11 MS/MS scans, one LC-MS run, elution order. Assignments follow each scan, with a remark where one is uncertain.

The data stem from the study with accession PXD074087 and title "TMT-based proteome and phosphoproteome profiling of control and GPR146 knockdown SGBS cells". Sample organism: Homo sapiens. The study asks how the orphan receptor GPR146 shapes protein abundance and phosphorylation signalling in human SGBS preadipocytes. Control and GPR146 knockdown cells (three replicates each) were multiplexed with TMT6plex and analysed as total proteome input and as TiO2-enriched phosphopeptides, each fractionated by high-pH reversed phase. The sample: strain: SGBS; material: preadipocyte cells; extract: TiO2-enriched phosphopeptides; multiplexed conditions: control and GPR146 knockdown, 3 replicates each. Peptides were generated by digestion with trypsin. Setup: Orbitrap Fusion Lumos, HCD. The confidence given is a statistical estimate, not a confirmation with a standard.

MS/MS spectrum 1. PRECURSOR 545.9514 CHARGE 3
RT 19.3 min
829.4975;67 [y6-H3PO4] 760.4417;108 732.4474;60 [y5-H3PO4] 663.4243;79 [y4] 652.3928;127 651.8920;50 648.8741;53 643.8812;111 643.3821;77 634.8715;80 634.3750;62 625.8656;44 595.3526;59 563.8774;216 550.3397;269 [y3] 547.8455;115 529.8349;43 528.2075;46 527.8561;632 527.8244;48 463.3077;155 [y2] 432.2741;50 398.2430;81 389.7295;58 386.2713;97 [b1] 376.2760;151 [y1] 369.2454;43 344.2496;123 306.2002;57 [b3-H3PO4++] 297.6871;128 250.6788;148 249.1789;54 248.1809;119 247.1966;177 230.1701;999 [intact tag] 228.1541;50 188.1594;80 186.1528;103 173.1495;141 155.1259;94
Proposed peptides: {"(+229.16)-RRS(+79.97)PS(+79.97)LSSK(+229.16)": 0.85, "(+229.16)-RRS(+79.97)PSLS(+79.97)SK(+229.16)": 0.10}
Modified residues: a TMT 6/10/11-plex tag on the N-terminus, phosphorylation on S3, phosphorylation on S5 and a TMT 6/10/11-plex tag on K9
Calculated monoisotopic mass: 1634.8312 Da
Precursor mass error: +0.7 ppm
Precursor neutral mass: 1634.832 Da

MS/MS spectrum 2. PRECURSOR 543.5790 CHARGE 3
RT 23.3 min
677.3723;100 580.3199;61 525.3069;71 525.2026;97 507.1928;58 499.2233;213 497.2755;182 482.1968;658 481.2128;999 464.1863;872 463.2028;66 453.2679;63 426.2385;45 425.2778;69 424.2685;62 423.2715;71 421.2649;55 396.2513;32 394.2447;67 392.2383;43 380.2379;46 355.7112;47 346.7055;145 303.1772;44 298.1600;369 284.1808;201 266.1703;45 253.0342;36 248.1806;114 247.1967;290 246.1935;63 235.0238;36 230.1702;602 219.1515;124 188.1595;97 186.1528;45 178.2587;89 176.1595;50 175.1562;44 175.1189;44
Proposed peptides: no confident match
Precursor neutral mass: 1627.715 Da

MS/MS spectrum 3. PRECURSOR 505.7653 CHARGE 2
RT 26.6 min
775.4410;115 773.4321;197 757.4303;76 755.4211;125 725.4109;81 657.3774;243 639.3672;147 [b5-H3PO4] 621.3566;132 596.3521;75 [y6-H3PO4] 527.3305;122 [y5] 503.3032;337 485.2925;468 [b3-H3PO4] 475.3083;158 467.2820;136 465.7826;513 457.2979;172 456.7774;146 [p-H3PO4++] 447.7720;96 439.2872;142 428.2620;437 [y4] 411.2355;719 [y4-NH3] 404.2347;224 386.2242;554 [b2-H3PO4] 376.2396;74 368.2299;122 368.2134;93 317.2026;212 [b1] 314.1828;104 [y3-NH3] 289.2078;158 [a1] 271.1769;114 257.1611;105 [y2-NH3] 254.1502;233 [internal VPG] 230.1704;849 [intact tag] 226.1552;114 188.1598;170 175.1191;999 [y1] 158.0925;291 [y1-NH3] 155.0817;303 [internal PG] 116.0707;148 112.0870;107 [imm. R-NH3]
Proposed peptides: {"(+229.16)-SS(+79.97)VPGVR": 0.95}
Modified residues: a TMT 6/10/11-plex tag on the N-terminus and phosphorylation on S2
Calculated monoisotopic mass: 1009.5161 Da
Precursor mass error: -0.0 ppm
Precursor neutral mass: 1009.516 Da

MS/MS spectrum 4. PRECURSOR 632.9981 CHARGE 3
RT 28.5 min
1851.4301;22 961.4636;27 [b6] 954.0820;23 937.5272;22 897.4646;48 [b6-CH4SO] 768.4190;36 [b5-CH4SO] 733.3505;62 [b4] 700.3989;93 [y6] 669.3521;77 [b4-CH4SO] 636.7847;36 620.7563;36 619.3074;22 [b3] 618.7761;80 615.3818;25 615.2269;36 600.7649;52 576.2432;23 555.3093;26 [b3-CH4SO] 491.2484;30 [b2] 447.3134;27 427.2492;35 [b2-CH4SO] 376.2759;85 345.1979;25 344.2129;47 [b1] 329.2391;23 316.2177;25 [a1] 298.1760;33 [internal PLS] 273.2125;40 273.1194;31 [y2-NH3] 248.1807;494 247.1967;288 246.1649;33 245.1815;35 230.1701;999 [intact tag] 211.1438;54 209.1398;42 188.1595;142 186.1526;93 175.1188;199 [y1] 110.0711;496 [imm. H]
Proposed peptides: {"(+229.16)-NM(+15.99)QNVEHVPLSLDR": 0.90}
Modified residues: a TMT 6/10/11-plex tag on the N-terminus and oxidation on M2
Calculated monoisotopic mass: 1895.9726 Da
Precursor mass error: -0.1 ppm
Precursor neutral mass: 1895.972 Da

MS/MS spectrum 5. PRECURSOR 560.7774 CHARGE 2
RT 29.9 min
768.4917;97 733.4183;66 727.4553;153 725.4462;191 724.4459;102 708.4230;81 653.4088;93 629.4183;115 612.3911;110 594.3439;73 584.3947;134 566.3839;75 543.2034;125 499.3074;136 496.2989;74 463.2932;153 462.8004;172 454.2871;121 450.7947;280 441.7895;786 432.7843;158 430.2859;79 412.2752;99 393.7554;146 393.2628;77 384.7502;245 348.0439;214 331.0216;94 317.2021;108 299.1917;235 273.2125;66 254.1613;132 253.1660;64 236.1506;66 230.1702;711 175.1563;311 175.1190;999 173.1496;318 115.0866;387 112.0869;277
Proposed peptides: no confident match
Precursor neutral mass: 1119.540 Da

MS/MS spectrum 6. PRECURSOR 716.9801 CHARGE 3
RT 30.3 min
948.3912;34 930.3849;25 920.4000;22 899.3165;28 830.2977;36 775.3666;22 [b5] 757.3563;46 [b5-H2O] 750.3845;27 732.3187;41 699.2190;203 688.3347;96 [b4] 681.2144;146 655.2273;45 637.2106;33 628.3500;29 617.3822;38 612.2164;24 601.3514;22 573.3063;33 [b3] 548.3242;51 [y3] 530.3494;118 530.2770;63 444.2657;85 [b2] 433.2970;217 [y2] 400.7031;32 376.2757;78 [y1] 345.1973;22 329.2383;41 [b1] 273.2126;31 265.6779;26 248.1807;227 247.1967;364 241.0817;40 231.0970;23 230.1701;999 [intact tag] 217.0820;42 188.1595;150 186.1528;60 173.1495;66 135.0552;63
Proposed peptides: {"(+229.16)-VDEDSAEDT(+79.97)QSNDGK(+229.16) isolated at M+1": 0.80}
Precursor neutral mass: 2147.918 Da (M+1 peak)

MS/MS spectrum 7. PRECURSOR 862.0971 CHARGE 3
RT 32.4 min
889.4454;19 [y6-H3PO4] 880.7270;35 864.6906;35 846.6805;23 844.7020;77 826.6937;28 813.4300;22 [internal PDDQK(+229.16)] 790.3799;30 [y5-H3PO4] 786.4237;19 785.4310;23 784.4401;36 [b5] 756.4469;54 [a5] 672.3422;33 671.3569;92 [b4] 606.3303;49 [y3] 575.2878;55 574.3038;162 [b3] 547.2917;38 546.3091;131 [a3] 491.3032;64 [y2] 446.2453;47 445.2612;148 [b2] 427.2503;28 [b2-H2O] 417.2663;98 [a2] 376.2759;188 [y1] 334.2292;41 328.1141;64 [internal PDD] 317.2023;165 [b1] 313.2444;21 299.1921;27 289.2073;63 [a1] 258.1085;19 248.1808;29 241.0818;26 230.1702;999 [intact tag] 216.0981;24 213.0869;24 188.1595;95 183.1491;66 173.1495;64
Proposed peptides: {"(+229.16)-SQEPIPDDQK(+229.16)VS(+79.97)DDDK(+229.16) isolated at M+1": 0.90}
Modified residues: a TMT 6/10/11-plex tag on the N-terminus, a TMT 6/10/11-plex tag on K10, phosphorylation on S12 and a TMT 6/10/11-plex tag on K16
Calculated monoisotopic mass: 2582.2721 Da
Precursor neutral mass: 2583.269 Da (M+1 peak)

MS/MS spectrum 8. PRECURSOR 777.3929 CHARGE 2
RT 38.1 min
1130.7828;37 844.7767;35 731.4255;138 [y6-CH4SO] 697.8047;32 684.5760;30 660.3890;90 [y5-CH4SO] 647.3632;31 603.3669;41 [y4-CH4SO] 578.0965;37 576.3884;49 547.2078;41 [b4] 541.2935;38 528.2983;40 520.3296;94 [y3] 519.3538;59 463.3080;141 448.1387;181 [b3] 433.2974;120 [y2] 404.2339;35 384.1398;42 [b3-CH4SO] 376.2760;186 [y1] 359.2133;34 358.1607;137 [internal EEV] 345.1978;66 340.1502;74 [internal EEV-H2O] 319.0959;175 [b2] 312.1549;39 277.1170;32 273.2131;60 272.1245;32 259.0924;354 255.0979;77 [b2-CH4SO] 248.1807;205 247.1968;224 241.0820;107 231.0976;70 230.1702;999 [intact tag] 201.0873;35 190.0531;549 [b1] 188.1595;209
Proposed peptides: {"(+42.01)-M(+15.99)EEVVIAGM(+15.99)SGK(+229.16)": 0.95}
Modified residues: acetylation on the N-terminus, oxidation on M1, oxidation on M9 and a TMT 6/10/11-plex tag on K12
Calculated monoisotopic mass: 1552.7680 Da
Precursor mass error: +2.1 ppm
Precursor neutral mass: 1552.771 Da

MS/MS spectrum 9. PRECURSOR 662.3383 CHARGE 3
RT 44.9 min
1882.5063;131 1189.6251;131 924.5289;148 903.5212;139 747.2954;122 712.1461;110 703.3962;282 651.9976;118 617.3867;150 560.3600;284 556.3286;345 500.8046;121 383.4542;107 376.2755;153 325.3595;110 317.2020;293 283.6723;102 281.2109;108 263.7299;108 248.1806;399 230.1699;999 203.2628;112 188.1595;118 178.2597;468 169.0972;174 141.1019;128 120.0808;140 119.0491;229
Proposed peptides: unidentified
Precursor neutral mass: 1983.993 Da

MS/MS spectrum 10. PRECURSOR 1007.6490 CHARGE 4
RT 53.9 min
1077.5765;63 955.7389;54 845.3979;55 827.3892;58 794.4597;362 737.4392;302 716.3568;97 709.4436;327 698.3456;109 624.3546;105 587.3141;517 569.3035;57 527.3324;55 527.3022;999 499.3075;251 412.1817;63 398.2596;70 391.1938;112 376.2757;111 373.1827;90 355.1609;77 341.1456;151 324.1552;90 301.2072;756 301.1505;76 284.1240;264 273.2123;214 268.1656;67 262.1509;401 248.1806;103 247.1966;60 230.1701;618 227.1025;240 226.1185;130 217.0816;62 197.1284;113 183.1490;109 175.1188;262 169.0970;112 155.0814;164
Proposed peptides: no peptide assigned
Precursor neutral mass: 4026.567 Da

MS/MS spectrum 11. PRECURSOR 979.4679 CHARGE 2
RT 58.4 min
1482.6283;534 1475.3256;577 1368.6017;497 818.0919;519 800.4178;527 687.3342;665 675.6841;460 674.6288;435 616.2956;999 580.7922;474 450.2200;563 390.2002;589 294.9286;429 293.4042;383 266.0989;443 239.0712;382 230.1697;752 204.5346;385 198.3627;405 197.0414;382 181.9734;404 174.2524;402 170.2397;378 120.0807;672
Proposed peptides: none found
Precursor neutral mass: 1956.921 Da